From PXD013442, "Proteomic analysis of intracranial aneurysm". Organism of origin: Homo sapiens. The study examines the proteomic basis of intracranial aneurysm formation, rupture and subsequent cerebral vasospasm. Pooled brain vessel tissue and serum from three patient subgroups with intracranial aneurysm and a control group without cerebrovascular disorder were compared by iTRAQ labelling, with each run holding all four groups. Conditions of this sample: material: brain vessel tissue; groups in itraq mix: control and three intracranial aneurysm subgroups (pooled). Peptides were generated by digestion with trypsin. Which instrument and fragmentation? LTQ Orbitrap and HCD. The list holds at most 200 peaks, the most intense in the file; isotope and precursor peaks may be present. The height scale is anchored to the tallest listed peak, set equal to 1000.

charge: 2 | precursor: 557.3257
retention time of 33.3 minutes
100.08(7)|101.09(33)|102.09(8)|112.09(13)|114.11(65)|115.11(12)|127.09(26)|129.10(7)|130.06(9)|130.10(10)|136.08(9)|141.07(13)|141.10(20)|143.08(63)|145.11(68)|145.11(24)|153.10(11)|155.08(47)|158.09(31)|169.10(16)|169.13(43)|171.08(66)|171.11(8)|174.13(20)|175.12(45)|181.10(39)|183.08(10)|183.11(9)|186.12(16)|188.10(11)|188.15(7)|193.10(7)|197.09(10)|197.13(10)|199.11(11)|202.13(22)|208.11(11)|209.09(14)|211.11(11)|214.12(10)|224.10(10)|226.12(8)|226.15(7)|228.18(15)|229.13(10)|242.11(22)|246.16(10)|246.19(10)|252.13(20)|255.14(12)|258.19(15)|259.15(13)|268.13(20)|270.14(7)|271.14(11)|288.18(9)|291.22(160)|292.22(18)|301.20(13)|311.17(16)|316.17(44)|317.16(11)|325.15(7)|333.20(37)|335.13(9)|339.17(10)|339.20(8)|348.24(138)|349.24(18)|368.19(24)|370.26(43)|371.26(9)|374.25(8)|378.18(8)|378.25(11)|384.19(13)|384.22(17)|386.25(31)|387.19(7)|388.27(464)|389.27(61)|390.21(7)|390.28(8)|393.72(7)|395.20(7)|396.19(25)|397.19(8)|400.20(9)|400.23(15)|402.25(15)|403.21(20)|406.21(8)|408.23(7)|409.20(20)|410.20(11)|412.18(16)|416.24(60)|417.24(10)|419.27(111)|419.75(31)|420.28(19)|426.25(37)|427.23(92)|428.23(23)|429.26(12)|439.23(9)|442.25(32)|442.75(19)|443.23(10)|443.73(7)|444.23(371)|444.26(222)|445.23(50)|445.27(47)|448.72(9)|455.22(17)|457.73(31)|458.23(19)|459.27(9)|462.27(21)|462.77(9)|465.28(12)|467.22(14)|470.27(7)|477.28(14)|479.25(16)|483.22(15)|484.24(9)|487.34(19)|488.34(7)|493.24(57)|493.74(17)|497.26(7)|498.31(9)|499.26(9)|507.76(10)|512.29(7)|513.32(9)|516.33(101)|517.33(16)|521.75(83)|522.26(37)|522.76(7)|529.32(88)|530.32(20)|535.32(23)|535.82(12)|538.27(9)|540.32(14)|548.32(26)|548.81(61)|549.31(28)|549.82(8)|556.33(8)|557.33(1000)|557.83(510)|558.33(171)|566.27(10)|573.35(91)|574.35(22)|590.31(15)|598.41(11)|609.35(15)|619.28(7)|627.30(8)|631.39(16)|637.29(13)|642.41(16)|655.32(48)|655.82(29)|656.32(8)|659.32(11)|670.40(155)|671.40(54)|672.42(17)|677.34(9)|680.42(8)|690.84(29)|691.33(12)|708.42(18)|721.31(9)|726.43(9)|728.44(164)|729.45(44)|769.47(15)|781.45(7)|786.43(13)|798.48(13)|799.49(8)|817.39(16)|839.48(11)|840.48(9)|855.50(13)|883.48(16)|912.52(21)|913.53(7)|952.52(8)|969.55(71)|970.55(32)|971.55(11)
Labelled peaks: y1 +R 175.12; y2 +A 246.16; y4 +PT 444.26; y7 +QII 798.48; y8 +G 855.50; y9 +G 912.52; b1 +[+144.1021]-G 202.13; b2 +G 259.15; b3 +G 316.17; b4 +Q 444.23; b6 +II 670.40; y1-NH3 158.09; y2-NH3 229.13; y4-H2O 426.25; y4-NH3 427.23; y5-NH3 540.32; y7-NH3 781.45; y8-NH3++ 419.75; a1 174.13; a3 288.18; a4 416.24; a6 642.41; p-H2O++ 548.32; p-NH3++ 548.81; p++ 557.33; int. PTA-H2O 252.13; int. PTA 270.14; imm(R-NH3) 112.09; cleaved tag 145.11; reporter ion 114.11; reporter ion 115.11; a4 iso1 417.24; y4-NH3 iso1 428.23; p-NH3++ iso1 549.31; p-NH3++ iso2 549.82; p++ iso1 557.83; p++ iso2 558.33; b6 iso1 671.40; y7 iso1 799.49; y9 iso1 913.53
ID: [+144.1021]-GGGQIIPTAR
How sure: 99%
Monoisotopic mass: 1112.6424 Da
Cleavages seen: 7 of 9